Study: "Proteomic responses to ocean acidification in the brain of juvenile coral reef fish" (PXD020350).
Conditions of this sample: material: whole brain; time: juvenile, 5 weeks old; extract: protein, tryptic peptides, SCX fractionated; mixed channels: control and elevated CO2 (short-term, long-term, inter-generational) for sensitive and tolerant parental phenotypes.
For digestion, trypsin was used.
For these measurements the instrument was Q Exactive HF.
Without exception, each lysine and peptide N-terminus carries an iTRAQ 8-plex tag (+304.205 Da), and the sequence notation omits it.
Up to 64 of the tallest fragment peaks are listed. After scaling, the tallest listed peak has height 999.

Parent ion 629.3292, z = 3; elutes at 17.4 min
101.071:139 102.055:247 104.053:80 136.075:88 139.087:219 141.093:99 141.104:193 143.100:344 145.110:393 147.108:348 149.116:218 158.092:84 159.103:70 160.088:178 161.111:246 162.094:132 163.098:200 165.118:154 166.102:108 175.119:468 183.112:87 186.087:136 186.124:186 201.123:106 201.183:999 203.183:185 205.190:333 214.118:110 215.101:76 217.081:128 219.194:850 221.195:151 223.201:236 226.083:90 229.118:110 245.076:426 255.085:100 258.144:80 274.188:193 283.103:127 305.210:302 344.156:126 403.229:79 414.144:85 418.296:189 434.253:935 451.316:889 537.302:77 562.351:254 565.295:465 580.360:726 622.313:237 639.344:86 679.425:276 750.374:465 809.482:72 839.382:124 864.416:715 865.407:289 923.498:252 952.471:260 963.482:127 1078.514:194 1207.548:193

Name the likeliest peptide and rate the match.
EMGQNVDEVEK
Certainty: 99%

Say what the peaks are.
{"y1+ +K": 451.316, "y2+ +E": 580.360, "y3+ +V": 679.425, "y5+ +DE": 923.498, "b1+ +E": 434.253, "b2+ +M": 565.295, "b3+ +G": 622.313, "b4+ +Q": 750.374, "b5+ +N": 864.416, "b6+ +V": 963.482, "b7+ +D": 1078.514, "b8+ +E": 1207.548, "y2-H2O+": 562.351, "a2+": 537.302, "imm Q": 101.071, "imm E": 102.055, "imm M": 104.053, "cleaved tag": 305.210}